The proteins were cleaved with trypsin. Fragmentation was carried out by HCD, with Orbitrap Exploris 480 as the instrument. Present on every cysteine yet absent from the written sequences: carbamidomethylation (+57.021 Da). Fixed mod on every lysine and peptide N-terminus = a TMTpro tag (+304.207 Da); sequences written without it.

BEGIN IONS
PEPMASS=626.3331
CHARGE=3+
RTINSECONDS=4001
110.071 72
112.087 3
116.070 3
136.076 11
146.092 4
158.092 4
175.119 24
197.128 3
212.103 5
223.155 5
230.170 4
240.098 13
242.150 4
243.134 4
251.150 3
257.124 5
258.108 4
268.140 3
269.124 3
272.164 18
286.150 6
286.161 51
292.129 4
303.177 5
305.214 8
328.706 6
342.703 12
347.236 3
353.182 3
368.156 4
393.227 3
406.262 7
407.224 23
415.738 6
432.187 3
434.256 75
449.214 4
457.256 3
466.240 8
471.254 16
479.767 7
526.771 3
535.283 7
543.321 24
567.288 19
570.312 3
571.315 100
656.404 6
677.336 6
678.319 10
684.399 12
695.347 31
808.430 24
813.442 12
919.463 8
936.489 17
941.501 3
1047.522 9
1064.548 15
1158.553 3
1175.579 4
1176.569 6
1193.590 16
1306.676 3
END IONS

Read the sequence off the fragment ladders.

The uncharged mass of the precursor at m/z 626.3331 (3+) is 1875.977 Da.

The y-ion series, read from the C-terminus, with a start of 19.018 (water plus a proton):
y1 175.119: +156.101 = R
y2 303.177: +128.058 = Q
y3 466.240: +163.063 = Y
y4 567.288: +101.048 = T
y5 695.347: +128.059 = Q
y6 808.430: +113.083 = L/I
y7 936.489: +128.059 = Q
y8 1064.548: +128.059 = Q
y9 1193.590: +129.042 = E
y10 1306.676: +113.086 = L/I
Whole peptide (MH+) minus the last y ion: 570.31 = a mass that would fit E + H, after taking off the terminal +304.21

b ladder, read from the N-terminal end, beginning with a proton (1.007):
b1 434.256: +433.249 = E with the terminal +304.21
b2 571.315: +137.059 = H
b3 684.399: +113.084 = L/I
b4 813.442: +129.043 = E
b5 941.501: +128.059 = Q

Answer: the peptide is EHIEQQIQTYQR, with calculated mass 1875.976 Da. Note that the steps do not separate L from I.

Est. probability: 0.99
Peaks accounted for: 110.071 immonium H, 112.087 immonium R-NH3, 136.076 immonium Y, 158.092 y1-NH3+, 175.119 y1+, 223.155 HI-CO internal, 240.098 EQ-H2O internal, 242.150 QI internal, 243.134 IE internal, 251.150 HI internal, 257.124 QQ internal, 258.108 EQ internal, 286.150 y2-NH3+, 286.161 b2++, 292.129 YQ internal, 303.177 y2+, 305.214 cleaved tag, 342.703 b3++, 406.262 a1+, 407.224 b4++, 434.256 b1+, 449.214 y3-NH3+, 466.240 y3+, 471.254 b5++, 526.771 b6-NH3++, 535.283 b6++, 543.321 a2+, 567.288 y4+, 571.315 b2+, 656.404 a3+, 677.336 y5-H2O+, 678.319 y5-NH3+, 684.399 b3+, 695.347 y5+, 808.430 y6+, 813.442 b4+, 919.463 y7-NH3+, 936.489 y7+, 941.501 b5+, 1047.522 y8-NH3+, 1064.548 y8+, 1175.579 y9-H2O+, 1176.569 y9-NH3+, 1193.590 y9+, 1306.676 y10+